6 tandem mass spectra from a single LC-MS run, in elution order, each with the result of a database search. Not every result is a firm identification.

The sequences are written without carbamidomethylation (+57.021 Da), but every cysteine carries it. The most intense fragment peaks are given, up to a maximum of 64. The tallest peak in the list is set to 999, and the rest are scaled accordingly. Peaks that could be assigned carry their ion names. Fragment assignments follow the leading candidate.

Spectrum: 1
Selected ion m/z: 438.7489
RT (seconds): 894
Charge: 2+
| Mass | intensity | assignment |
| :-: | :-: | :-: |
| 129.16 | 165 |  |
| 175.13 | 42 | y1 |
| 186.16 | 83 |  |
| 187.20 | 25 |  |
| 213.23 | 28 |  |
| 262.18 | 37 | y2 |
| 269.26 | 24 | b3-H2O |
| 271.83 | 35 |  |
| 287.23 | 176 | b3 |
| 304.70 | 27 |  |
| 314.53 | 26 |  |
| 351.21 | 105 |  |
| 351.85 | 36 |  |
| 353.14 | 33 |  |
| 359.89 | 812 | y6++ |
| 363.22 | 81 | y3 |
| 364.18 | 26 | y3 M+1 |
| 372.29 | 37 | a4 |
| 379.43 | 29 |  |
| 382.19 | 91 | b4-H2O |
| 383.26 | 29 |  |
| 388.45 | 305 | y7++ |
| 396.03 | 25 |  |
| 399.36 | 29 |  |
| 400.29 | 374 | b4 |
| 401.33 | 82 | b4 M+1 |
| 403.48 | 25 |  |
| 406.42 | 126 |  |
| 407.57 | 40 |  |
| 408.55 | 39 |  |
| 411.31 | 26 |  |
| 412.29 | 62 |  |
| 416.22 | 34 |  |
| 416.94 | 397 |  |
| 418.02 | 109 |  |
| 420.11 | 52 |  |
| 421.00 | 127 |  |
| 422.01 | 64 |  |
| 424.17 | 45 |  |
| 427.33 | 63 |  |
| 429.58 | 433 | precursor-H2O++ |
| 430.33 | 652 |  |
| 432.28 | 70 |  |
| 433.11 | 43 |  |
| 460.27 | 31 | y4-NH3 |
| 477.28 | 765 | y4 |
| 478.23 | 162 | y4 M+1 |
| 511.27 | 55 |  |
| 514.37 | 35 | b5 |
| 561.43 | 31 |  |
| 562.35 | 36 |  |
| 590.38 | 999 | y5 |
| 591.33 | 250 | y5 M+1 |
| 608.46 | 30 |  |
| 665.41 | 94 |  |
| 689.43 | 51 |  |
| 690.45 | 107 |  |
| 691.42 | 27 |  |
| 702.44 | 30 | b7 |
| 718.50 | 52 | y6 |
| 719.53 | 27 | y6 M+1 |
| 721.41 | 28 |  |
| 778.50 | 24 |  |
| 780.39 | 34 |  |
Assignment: TGKINTSR
Assignment confidence: 99%

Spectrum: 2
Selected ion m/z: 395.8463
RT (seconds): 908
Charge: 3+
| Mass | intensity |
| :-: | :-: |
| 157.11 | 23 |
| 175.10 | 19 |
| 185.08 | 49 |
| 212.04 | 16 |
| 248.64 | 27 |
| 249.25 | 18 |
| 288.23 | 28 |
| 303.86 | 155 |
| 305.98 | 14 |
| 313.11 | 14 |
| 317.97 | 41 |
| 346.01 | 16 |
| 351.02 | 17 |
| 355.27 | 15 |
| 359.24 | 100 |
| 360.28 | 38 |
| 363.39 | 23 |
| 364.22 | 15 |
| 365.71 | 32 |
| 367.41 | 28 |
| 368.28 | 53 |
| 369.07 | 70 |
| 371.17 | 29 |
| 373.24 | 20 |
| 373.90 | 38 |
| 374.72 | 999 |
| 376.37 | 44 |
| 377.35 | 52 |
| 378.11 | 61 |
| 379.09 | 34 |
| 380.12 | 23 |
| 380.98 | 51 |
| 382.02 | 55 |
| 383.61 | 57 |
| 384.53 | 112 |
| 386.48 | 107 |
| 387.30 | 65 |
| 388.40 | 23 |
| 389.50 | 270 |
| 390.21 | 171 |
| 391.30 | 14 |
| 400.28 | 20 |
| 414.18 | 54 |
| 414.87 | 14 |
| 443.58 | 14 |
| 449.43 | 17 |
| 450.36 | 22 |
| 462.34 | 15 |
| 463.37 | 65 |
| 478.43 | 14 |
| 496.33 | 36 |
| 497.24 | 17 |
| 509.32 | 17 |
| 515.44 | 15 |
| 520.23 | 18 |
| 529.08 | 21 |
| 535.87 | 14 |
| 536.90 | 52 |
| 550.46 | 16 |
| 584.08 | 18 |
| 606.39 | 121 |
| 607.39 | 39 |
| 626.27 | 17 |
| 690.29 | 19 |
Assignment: no confident match

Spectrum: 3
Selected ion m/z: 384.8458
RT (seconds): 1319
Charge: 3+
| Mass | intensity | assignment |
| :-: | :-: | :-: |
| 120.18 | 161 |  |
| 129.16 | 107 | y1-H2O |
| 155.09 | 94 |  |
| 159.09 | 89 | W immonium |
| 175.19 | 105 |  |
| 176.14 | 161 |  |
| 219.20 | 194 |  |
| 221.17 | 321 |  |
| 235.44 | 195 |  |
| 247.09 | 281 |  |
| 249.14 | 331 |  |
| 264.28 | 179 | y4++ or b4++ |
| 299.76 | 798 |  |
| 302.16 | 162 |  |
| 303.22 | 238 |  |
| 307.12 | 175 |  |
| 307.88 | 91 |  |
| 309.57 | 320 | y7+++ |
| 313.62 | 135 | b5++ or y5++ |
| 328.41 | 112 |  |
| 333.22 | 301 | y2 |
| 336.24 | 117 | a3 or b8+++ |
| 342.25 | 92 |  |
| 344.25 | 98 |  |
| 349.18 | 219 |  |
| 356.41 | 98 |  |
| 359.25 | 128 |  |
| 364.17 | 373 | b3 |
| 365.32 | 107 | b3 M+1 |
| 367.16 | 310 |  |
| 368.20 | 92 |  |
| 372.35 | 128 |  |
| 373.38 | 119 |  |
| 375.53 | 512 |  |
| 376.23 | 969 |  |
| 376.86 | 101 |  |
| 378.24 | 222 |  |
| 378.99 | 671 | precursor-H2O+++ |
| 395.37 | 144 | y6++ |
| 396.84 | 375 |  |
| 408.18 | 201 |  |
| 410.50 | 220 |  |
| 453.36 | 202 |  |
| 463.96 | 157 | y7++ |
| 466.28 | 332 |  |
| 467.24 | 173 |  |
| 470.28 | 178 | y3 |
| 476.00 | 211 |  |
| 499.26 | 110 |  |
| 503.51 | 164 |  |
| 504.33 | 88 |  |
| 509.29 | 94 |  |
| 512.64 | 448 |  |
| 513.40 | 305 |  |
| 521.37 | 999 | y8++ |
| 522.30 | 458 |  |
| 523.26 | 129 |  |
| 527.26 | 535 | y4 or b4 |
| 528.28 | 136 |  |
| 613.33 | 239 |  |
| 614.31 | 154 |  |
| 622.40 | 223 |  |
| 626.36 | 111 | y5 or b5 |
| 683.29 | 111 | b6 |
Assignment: E(-h2o)DHYVGHWK
Assignment confidence: 65%
Lower-ranked matches: ED(-h2o)HYVGHWK (prob. 25%)
The peaks do not settle the modification site.

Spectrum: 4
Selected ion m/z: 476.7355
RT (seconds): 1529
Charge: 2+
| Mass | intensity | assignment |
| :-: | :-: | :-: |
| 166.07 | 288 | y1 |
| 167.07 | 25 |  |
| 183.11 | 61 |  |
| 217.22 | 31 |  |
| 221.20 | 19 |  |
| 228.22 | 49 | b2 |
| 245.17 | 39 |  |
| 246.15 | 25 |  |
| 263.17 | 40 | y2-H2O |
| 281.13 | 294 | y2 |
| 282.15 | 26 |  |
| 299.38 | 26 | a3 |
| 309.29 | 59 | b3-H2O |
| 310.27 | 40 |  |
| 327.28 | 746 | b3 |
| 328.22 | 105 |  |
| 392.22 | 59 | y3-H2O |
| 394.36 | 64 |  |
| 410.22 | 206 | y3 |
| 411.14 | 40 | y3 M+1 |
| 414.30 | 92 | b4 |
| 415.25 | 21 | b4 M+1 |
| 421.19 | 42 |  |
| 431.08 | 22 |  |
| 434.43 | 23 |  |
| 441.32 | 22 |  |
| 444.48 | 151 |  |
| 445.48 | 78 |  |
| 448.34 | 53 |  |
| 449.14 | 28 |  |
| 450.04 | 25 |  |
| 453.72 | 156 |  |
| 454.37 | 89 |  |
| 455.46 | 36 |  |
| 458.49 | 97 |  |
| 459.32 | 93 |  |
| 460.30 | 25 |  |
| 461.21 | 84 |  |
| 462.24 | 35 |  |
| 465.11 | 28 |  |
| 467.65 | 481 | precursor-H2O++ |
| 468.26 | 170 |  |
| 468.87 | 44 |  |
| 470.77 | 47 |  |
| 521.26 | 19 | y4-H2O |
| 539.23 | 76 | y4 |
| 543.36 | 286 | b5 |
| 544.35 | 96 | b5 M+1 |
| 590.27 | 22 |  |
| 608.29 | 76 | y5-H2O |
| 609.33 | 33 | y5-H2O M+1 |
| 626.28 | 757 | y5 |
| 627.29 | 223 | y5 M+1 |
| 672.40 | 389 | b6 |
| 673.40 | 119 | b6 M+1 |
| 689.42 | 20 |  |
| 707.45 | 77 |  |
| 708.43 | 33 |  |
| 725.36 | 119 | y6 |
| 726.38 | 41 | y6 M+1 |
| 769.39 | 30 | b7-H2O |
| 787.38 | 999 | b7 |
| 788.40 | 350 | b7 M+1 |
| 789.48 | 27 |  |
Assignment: KVVSEEDF
Assignment confidence: 99%

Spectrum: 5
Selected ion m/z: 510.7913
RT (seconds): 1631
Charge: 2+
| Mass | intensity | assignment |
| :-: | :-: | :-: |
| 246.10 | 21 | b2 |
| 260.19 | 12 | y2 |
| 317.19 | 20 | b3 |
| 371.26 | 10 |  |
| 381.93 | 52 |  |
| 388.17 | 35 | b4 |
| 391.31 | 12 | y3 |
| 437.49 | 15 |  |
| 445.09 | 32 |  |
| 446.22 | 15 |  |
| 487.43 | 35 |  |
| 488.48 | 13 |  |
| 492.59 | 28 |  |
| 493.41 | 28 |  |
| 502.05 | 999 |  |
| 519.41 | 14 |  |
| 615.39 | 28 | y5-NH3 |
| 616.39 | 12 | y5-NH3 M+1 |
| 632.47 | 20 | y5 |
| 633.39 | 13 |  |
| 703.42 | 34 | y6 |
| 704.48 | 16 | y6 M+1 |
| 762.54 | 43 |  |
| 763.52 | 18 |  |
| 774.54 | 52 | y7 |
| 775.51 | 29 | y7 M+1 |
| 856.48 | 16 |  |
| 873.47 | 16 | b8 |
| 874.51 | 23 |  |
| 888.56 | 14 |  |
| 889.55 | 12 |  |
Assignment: MNAAIKMLK with an M+1 precursor
Assignment confidence: 99%

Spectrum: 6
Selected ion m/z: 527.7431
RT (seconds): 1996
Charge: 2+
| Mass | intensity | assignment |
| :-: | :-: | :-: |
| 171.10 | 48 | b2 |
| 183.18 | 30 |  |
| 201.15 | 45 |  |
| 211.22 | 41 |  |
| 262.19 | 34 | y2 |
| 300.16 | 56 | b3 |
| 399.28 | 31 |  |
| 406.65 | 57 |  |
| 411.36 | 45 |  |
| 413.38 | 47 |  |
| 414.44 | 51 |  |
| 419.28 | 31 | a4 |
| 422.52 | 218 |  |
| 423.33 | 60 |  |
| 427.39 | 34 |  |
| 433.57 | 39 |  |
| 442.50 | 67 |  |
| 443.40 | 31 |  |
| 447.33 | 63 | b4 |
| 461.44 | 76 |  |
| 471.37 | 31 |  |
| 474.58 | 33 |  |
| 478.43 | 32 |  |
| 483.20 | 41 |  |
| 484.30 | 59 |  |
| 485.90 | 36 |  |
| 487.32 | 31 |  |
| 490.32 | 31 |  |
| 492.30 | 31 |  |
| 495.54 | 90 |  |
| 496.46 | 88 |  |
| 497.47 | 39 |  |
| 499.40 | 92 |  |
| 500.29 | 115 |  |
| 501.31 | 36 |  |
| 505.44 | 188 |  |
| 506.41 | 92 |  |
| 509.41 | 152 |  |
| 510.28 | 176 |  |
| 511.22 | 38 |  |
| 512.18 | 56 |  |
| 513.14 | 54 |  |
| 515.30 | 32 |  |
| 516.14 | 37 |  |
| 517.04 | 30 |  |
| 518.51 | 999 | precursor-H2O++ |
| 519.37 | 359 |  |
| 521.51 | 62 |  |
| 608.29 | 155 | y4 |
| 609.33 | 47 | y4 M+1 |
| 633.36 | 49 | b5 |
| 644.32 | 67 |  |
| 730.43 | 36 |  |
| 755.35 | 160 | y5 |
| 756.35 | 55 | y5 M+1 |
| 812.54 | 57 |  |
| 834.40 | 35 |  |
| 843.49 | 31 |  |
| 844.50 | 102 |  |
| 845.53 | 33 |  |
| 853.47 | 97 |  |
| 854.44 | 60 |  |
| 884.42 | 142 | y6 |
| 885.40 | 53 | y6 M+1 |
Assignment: VAEFWCSR
Assignment confidence: 99%

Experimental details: Synthetic tryptic peptides representing human proteins were made in pools of about 1,000 peptides and measured by LC-MS/MS. Runs differ by peptide pool and by fragmentation method (HCD, CID, ETD, EThCD), to build a spectral library for deep-learning spectrum prediction. For these measurements the instrument was Orbitrap Fusion ETD and fragmentation was done by CID. Fragment m/z values are accurate only to about 0.5. Sample: chemically synthesised peptides.